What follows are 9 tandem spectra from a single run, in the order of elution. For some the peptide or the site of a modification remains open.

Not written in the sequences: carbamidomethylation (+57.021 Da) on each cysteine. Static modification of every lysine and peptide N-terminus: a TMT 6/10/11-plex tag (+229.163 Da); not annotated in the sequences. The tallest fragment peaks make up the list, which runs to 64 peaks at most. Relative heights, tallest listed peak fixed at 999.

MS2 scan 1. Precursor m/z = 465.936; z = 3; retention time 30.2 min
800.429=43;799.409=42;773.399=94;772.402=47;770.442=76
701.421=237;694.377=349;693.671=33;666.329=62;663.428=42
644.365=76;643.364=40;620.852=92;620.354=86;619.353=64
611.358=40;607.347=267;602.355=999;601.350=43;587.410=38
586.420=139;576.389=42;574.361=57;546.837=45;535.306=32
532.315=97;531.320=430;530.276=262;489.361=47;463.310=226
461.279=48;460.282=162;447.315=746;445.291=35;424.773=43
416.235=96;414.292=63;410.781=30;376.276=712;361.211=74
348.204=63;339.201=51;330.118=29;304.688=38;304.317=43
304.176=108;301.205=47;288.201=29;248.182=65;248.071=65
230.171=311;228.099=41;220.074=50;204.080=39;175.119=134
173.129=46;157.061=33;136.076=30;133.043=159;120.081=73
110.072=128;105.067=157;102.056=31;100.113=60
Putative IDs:
  MVAAVSCAK picked at isotope +1 (confidence 99%)
Marked peaks:
376.276  y1
447.315  y2
607.347  y3
304.176  y3^2
694.377  y4
361.211  b1
460.282  b2
531.320  b3
602.355  b4
701.421  b5
770.442  b6-H2O
574.361  a4
220.074  internal SC-CO
248.071  internal SC
133.043  immonium C(cam)
230.171  intact tag

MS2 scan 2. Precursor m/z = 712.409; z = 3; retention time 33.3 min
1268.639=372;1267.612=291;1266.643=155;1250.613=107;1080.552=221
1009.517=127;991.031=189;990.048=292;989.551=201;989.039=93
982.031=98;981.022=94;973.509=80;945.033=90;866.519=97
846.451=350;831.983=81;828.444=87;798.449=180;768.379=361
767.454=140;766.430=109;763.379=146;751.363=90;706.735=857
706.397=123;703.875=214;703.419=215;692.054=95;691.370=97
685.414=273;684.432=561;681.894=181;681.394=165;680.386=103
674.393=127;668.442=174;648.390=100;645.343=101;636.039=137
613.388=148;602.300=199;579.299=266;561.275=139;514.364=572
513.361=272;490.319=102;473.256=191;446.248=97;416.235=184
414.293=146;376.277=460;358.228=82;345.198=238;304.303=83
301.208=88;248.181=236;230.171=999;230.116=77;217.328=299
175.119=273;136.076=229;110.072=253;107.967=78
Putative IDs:
  QDEPVIVKPMPGRPN (confidence 45%)
  something else (confidence 55%)
Marked peaks:
230.116  y2
768.379  y7
767.454  y12^2
831.983  y13^2
358.228  b1
473.256  b2
602.300  b3
684.432  b8^2
751.363  y7-NH3
945.033  b13-NH3^2
706.397  precursor-H2O^3
706.735  precursor-NH3^3
230.171  intact tag

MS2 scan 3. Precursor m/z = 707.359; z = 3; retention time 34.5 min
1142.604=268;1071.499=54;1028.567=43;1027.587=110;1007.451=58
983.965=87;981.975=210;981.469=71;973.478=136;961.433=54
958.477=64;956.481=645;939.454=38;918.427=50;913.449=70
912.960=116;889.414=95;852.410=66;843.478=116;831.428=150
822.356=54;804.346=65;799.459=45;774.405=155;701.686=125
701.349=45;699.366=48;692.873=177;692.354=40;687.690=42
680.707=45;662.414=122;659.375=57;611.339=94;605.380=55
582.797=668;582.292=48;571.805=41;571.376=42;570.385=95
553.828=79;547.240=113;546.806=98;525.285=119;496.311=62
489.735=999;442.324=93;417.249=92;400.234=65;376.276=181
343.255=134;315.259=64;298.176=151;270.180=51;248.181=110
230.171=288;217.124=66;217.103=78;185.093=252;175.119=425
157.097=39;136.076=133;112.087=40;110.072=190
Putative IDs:
  IVYGHLDDPANQEIER, carrying a sodium ion in place of a proton (+21.982 Da) at an undetermined site (confidence 90%)
Marked peaks:
175.119  y1
417.249  y3
956.481  y8
547.240  y9^2
889.414  y15^2
343.255  b1
442.324  b2
605.380  b3
662.414  b4
799.459  b5
400.234  b5^2
1027.587  b7
582.797  b8^2
852.410  b13^2
973.478  b15^2
939.454  y8-NH3
315.259  a1
701.349  precursor-H2O^3
701.686  precursor-NH3^3
110.072  immonium H
112.087  immonium R-NH3
136.076  immonium Y
230.171  intact tag

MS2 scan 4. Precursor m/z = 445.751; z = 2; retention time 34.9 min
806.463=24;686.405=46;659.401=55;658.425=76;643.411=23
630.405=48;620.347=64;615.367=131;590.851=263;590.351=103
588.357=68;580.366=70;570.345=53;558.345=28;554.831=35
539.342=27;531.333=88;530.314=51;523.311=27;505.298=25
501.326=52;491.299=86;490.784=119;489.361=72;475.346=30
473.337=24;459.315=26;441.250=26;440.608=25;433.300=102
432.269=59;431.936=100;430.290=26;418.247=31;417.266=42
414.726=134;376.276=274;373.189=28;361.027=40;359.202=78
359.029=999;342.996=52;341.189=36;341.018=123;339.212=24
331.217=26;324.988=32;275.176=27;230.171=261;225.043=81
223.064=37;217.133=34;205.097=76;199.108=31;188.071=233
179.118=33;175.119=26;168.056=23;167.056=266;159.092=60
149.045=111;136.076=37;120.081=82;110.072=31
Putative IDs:
  TVAGGAW (confidence 75%)
  something else (confidence 25%)
Marked peaks:
205.097  y1
331.217  b1
430.290  b2
501.326  b3
558.345  b4
615.367  b5
686.405  b6
159.092  immonium W
230.171  intact tag

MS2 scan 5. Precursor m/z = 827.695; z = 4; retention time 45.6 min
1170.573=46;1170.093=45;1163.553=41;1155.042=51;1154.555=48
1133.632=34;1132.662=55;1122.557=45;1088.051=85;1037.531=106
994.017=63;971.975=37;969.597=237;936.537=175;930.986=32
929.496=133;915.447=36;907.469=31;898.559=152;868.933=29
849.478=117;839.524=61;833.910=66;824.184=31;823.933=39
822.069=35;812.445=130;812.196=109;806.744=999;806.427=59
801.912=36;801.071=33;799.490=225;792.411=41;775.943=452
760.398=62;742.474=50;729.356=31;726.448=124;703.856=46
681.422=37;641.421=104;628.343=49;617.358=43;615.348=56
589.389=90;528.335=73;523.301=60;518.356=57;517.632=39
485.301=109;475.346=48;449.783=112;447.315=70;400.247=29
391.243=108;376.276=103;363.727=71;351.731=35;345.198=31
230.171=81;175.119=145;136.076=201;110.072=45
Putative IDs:
  NIAITGVAYTSECFPCKPGTYAAK picked at isotope +1 (confidence 99%)
Marked peaks:
376.276  y1
447.315  y2
518.356  y3
681.422  y4
936.537  y7
775.943  y10^2
517.632  y10^3
849.478  y11^2
929.496  y12^2
994.017  y13^2
1037.531  y14^2
1088.051  y15^2
528.335  b3
641.421  b4
742.474  b5
799.490  b6
898.559  b7
969.597  b8
1132.662  b9
615.348  internal PCK
136.076  immonium Y
230.171  intact tag

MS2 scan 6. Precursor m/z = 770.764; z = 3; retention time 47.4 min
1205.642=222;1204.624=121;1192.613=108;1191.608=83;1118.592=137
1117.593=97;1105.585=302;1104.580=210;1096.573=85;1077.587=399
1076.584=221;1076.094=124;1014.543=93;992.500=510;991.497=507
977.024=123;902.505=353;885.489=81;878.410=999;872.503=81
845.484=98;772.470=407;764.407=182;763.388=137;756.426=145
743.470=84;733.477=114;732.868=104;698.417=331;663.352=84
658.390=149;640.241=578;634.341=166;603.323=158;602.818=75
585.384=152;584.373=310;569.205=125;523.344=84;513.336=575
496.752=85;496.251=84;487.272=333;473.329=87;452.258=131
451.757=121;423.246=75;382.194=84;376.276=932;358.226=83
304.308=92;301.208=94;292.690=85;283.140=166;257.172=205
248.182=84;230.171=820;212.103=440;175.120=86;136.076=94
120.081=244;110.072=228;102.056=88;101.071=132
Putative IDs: not identified

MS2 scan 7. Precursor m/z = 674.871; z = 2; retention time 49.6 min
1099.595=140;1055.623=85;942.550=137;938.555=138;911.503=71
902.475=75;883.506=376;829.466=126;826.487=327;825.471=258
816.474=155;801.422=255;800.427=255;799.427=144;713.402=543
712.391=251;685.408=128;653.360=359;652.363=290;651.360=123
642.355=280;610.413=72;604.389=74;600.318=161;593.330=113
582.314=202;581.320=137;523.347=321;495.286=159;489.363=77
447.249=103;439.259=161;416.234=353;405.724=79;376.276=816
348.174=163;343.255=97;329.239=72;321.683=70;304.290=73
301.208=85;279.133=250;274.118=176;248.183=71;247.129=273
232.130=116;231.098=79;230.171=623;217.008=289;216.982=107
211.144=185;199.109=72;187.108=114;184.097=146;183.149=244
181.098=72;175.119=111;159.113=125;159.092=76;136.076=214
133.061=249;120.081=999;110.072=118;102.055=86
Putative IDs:
  ADPSLLGFSVN (confidence 99%)
Marked peaks:
133.061  y1
232.130  y2
301.208  b1
416.234  b2
600.318  b4
713.402  b5
826.487  b6
883.506  b7
582.314  b4-H2O
1099.595  b9-H2O
685.408  a5
120.081  immonium F
230.171  intact tag

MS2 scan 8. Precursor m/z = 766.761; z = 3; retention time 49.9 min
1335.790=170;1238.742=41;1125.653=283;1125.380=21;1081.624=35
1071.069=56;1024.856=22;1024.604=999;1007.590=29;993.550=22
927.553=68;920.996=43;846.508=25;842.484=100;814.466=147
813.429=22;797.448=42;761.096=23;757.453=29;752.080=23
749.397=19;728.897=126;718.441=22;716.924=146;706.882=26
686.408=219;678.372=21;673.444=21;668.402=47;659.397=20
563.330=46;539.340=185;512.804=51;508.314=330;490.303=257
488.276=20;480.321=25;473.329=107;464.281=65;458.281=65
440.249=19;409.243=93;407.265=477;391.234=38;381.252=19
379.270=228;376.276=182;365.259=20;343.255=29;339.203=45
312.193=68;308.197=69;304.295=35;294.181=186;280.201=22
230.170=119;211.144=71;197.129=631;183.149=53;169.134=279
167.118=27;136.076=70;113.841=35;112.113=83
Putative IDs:
  LDGLVDTPTGYIESLPK plus a sodium ion in place of a proton (+21.982 Da), site not determined (confidence 40%)
  something else (confidence 60%)
Marked peaks:
376.276  y1
473.329  y2
673.444  y4
678.372  y10^2
728.897  y11^2
920.996  y15^2
343.255  b1
458.281  b2
842.484  b6
136.076  immonium Y
230.170  intact tag

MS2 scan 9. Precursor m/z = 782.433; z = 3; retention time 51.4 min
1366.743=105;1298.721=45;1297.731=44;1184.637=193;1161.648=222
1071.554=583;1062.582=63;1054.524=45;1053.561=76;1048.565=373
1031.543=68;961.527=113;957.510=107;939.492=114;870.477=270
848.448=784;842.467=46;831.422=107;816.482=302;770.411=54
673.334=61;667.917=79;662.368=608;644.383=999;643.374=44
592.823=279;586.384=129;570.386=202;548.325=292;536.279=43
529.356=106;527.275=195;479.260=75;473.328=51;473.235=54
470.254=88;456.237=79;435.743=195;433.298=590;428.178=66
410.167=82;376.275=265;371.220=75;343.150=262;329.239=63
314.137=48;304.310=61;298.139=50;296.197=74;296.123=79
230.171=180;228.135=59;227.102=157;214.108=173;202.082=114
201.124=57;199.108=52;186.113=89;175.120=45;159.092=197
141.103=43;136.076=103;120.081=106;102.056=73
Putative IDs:
  VSIDPESNIISIWNN(+0.98)GK (confidence 99%)
Marked peaks:
376.275  y1
433.298  y2
548.325  y3
662.368  y4
848.448  y5
961.527  y6
1048.565  y7
1161.648  y8
329.239  b1
529.356  b3
644.383  b4
870.477  b6
957.510  b7
1071.554  b8
1184.637  b9
1297.731  b10
831.422  y5-NH3
1031.543  y7-NH3
939.492  b7-H2O
1054.524  b8-NH3
1366.743  b11-H2O
199.108  internal PE-CO
201.124  internal SI
202.082  internal SN
227.102  internal PE
228.135  internal NI
296.123  internal PES-H2O
314.137  internal PES
428.178  internal PESN
102.056  immonium E
159.092  immonium W
230.171  intact tag

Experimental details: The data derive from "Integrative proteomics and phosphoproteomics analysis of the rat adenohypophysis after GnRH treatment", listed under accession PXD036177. Source organism: Rattus norvegicus. Enzyme: trypsin. Fragmentation by HCD; spectra measured on Q Exactive HF.